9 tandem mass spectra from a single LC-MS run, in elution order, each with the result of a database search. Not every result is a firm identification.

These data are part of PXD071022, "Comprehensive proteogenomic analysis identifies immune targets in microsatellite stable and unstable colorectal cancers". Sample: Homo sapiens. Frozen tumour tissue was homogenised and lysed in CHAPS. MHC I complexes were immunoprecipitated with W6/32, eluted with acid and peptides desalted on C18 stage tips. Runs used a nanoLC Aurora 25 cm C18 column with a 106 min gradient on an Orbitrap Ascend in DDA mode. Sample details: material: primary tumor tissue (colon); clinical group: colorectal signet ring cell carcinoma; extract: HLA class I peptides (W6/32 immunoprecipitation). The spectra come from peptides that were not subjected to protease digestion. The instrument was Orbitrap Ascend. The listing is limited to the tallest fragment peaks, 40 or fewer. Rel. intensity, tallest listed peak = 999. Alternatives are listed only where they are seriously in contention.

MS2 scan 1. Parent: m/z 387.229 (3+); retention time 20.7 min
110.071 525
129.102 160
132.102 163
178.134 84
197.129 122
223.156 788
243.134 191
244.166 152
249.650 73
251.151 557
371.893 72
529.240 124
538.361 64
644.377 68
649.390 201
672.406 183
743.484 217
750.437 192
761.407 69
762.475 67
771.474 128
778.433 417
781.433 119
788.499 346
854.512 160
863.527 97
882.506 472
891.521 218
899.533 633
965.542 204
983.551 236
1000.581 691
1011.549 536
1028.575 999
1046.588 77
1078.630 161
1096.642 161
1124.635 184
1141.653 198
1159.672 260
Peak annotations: nothing assigned
Possible identities: unassigned
Observed mass: 1158.665 Da

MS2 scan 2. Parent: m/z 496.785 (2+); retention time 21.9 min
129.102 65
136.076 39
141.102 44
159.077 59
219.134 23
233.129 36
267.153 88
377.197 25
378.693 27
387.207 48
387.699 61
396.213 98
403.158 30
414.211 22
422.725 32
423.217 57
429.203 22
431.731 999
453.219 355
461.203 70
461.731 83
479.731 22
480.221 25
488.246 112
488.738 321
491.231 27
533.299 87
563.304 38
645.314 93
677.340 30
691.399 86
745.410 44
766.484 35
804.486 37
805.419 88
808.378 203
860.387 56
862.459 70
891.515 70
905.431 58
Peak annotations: y2 (219.134), y5 (563.304), y6 (691.399), y7 (804.486), y8 (891.515), b8-NH3++ (422.725)
Possible identities:
  TSIKEKSSL (0.90)
Explained intensity: 8% | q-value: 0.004 | Taxon: Homo sapiens | Observed mass: 991.555 Da

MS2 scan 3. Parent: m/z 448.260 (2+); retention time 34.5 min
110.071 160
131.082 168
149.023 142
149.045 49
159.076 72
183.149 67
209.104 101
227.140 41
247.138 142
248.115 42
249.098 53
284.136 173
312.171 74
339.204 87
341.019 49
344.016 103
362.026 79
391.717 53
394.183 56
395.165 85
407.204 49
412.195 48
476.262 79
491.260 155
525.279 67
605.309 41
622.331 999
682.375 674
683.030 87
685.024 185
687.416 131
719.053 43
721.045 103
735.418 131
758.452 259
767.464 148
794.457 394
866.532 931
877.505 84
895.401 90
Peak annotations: y6 (687.416), y7 (758.452), b2 (209.104), b6 (622.331), b3-H2O (248.115), b6-NH3 (605.309), imm(H) (110.071)
Possible identities:
  HAGIKDRV (0.70)
Observed mass: 894.505 Da

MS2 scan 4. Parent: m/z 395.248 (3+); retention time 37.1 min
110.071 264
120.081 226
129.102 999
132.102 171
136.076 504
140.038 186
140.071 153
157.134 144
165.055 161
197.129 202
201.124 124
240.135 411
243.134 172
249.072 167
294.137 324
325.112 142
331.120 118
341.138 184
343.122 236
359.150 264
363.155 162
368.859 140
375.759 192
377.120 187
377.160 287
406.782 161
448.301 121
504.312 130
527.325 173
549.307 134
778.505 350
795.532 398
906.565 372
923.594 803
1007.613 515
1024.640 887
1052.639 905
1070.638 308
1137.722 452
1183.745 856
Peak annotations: y1 (132.102), b6 (795.532), b7 (923.594), b8 (1052.639), y2-H2O (243.134), b6-NH3 (778.505), b7-NH3 (906.565), a8 (1024.640)
Possible identities:
  RLRLKQQEL (0.65)
Observed mass: 1182.722 Da

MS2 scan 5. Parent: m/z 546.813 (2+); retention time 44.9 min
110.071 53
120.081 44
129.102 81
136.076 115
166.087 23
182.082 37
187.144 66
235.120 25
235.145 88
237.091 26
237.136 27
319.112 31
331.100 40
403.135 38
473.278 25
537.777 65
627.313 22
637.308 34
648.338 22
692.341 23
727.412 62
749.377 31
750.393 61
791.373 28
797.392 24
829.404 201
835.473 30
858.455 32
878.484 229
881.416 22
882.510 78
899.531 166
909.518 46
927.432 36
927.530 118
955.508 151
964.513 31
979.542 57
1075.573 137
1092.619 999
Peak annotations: y1 (166.087), y5 (637.308), y6 (750.393), y7 (878.484), a2 (187.144), precursor (1092.619), imm(F) (120.081)
Possible identities:
  TLKIRNSNF (0.90)
Explained intensity: 43% | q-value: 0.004 | Taxon: Homo sapiens | Observed mass: 1091.611 Da

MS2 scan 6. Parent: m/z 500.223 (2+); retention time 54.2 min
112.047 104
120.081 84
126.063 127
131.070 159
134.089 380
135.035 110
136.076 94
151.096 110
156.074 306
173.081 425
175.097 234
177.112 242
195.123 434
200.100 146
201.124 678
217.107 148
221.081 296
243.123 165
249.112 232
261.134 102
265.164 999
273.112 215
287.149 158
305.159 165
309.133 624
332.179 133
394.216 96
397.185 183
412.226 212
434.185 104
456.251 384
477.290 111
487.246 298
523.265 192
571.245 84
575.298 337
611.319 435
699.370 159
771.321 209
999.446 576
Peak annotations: y3 (434.185), y4 (571.245), y6 (771.321), a2 (201.124), imm(F) (120.081)
Possible identities:
  DLAEHHMF (0.50)
Observed mass: 998.431 Da

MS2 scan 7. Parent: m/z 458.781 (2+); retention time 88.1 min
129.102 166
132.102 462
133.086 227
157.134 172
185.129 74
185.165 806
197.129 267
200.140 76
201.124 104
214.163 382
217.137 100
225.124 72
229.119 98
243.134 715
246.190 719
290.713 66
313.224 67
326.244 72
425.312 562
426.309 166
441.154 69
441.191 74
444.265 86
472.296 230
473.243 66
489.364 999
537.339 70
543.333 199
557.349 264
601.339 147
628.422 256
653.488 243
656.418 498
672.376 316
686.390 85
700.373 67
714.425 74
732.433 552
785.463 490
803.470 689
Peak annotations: y1 (132.102), y6 (732.433), y7 (803.470), b2 (185.129), b3 (313.224), b4 (426.309), b5 (557.349), b6 (656.418), b7 (785.463), y2-H2O (243.134), y4-H2O (473.243), y6-H2O (714.425), a2 (157.134), a6 (628.422), int(AKLM) (444.265), int(KLMV) (472.296)
Possible identities:
  IAKLMVEL (0.98)
Explained intensity: 45% | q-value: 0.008 | Taxon: Homo sapiens | Observed mass: 915.547 Da

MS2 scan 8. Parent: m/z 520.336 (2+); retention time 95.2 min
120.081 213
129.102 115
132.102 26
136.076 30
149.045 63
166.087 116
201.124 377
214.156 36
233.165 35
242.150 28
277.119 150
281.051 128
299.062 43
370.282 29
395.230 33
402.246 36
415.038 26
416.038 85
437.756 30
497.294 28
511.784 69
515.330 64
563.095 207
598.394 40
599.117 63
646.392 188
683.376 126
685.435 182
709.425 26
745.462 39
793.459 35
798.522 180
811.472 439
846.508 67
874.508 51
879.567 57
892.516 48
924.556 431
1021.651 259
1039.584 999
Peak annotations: y3 (402.246), y4 (515.330), y6 (685.435), y7 (798.522), b2 (242.150), b4-NH3 (395.230), a2 (214.156)
Possible identities:
  QLLGLIQRV (0.75)
Observed mass: 1038.657 Da
Probably mixed in: DIKKIFEF/2 at m/z 520.30, with y1 (166.087), b5 (598.394), y5 (683.376), b6 (745.462), y6 (811.472), b7 (874.508), y7 (924.556)

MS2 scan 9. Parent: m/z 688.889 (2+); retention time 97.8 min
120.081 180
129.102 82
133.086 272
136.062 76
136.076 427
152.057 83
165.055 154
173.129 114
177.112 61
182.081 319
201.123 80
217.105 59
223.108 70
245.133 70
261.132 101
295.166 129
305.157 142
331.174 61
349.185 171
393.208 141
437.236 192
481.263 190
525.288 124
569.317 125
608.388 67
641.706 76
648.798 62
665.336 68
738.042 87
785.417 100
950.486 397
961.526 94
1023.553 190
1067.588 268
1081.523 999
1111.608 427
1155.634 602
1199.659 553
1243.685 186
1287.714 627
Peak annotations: nothing assigned
Possible identities: unassigned
Observed mass: 1375.763 Da